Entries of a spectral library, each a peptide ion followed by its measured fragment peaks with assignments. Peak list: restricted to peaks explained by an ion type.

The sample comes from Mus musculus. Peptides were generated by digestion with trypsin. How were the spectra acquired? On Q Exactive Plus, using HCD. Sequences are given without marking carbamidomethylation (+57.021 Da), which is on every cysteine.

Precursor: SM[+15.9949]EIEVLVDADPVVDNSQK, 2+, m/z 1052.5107
197.128 4 int. PV
235.074 28 b2
243.134 4 int. EI
258.144 2 y2-NH3
277.084 9 int. M[+15.9949]E
300.118 9 b3-CH4SO
342.201 3 int. IEV
346.107 2 b3-H2O
362.202 3 y3
364.117 47 b3
372.175 7 int. EIE
390.167 3 int. M[+15.9949]EI
411.222 4 int. DPVV
413.204 2 b4-CH4SO
449.205 13 a4
459.189 2 b4-H2O
471.245 3 int. EIEV
476.244 19 y4
477.199 20 b4
519.209 2 int. M[+15.9949]EIE
588.232 9 b5-H2O
591.271 29 y5
606.242 20 b5
641.313 3 b6-CH4SO
677.315 7 a6
687.295 11 b6-H2O
690.339 20 y6
705.311 18 b6
800.385 3 b7-H2O
818.395 10 b7
868.451 2 y8-H2O
869.435 7 y8-NH3
886.462 100 y8
917.465 3 b8
1001.487 16 y9
1072.530 19 y10
1187.549 41 y11
1268.605 2 y12-H2O
1286.625 36 y12
1399.706 38 y13
1498.776 15 y14
1627.827 10 y15
Certainty: firm, 99%

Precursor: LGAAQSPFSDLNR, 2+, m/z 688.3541
101.071 12 Imm-Q
120.081 8 Imm-F
129.065 3 int. GA
143.118 6 a2
171.112 25 b2
175.119 14 y1
200.102 21 int. AQ
201.123 13 int. DL-CO
216.097 4 int. QS
229.118 3 int. DL
242.149 35 b3
285.191 15 a4
313.186 12 b4
402.243 15 y3
424.716 3 y7++
441.241 7 b5
604.306 9 y5
679.337 4 precursor-H2O++
751.375 8 y6
848.424 100 y7
935.456 68 y8
1045.496 3 y9-H2O
1046.494 14 y9-NH3
1063.509 23 y9
1134.552 8 y10
Certainty: firm, 99%

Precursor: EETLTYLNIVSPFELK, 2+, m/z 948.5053
136.076 22 Imm-Y
147.112 17 y1
187.144 16 int. TL-CO
197.128 16 int. TL-H2O
200.139 5 int. LN-CO
215.139 25 int. TL
217.135 5 int. PF-CO
228.134 14 int. LN
231.097 16 a2
241.081 17 b2-H2O
243.134 5 int. EL
245.129 9 int. PF
259.092 28 b2
260.197 10 y2
265.118 11 int. TY
298.175 22 int. TLT-H2O
316.185 5 int. TLT
342.129 53 b3-H2O
360.140 26 b3
371.229 10 y3-H2O
374.170 22 int. PFE
389.240 9 y3
391.197 10 int. YLN
455.213 15 b4-H2O
473.224 9 b4
487.252 13 int. PFEL
536.305 5 y4
556.260 23 b5-H2O
574.278 17 b5
633.360 100 y5
719.325 12 b6-H2O
720.393 91 y6
737.339 4 b6
819.459 62 y7
832.412 11 b7-H2O
932.546 26 y8
1046.589 63 y9
1159.672 52 y10
1322.734 45 y11
1423.781 43 y12
Certainty: firm, 99%

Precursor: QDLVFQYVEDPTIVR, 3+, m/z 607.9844
136.076 62 Imm-Y
175.119 22 y1
244.093 6 b2
293.189 6 y5++
294.180 8 int. PTI-H2O
312.193 7 int. PTI
357.176 14 b3
456.243 9 b4
488.318 7 y4
567.359 5 y5-H2O
585.372 100 y5
603.311 6 b5
700.400 12 y6
731.369 9 b6
829.439 32 y7
928.515 10 y8
1091.563 10 y9
Certainty: firm, 98%

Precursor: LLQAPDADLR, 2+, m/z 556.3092
84.045 19 Imm-Q-NH3
86.097 100 Imm-L/I
88.040 4 Imm-D
101.071 38 Imm-Q
112.087 3 Imm-R-NH3
172.107 7 int. QA-CO
175.119 18 y1
199.180 44 a2
200.102 10 int. QA
213.086 5 int. PD
227.175 16 b2
242.149 11 int. LQ
288.202 57 y2
313.187 7 int. LQA
343.676 20 y6++
355.234 14 b3
399.149 7 int. PDAD
434.217 7 y8-H2O++
474.266 15 y4
589.294 5 y5
686.346 58 y6
757.382 33 y7
867.435 4 y8-H2O
868.417 13 y8-NH3
885.441 21 y8
Certainty: firm, 99%